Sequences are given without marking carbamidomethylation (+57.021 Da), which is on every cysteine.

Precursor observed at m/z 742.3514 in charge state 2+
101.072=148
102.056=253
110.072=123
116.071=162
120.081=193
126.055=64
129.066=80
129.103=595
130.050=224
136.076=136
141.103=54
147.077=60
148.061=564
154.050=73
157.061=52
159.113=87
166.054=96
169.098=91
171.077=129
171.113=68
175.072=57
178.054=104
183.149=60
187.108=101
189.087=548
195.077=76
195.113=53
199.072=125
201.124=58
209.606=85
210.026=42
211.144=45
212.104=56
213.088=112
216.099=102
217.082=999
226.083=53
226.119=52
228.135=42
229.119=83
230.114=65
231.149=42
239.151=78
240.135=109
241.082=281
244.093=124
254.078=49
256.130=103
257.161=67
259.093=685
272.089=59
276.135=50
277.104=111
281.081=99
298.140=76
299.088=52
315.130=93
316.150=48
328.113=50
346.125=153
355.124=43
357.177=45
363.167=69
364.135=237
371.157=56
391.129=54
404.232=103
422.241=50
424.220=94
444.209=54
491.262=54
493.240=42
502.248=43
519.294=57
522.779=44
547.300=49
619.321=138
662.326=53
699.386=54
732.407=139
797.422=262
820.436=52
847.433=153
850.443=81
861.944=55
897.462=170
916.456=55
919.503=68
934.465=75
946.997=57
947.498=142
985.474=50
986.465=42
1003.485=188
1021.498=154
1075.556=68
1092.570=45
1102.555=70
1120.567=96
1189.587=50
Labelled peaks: 101.072 (imm Q) | 102.056 (imm E) | 120.081 (imm F) | 130.050 (y1-H2O) | 148.061 (y1) | 239.151 (b2-H2O) | 240.135 (b2-NH3) | 257.161 (b2) | 259.093 (y2-H2O) | 277.104 (y2) | 298.140 (int LDS-H2O) | 316.150 (int LDS) | 346.125 (y3-H2O) | 357.177 (int QLD) | 363.167 (int QFS) | 364.135 (y3) | 404.232 (b3) | 424.220 (b7^2) | 444.209 (int SQLD) | 491.262 (b4) | 502.248 (b9-H2O^2) | 619.321 (b5) | 732.407 (b6) | 847.433 (b7) | 916.456 (b8-H2O) | 934.465 (b8) | 1003.485 (b9-H2O) | 1021.498 (b9) | 1092.570 (a10) | 1102.555 (b10-H2O) | 1120.567 (b10) | 1189.587 (b11-H2O)
Best hit: KQFSQLDSSVSEE
Conf.: very strong
Modifications: none; Chemical formula: C62H98N16O26; Error: +3.0 ppm; Matched intensity: 38%; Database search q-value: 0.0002; Protein: EF-hand domain-containing protein (BOX15_Mlig031539g2, A0A267GKA7); Residues: 97-109; Neutral mass: 1482.688 Da; Order taken from the database: K1-Q2

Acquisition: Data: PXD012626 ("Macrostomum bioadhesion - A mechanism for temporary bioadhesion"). Origin (species): Macrostomum lignano. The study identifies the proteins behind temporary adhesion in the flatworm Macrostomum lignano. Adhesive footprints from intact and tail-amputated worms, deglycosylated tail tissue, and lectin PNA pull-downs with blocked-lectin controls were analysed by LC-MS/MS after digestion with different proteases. The sample: strain: DV1; material: tail tissue; extract: deglycosylated. The enzyme used for digestion was Lys-N. Acquisition: HCD on Q Exactive.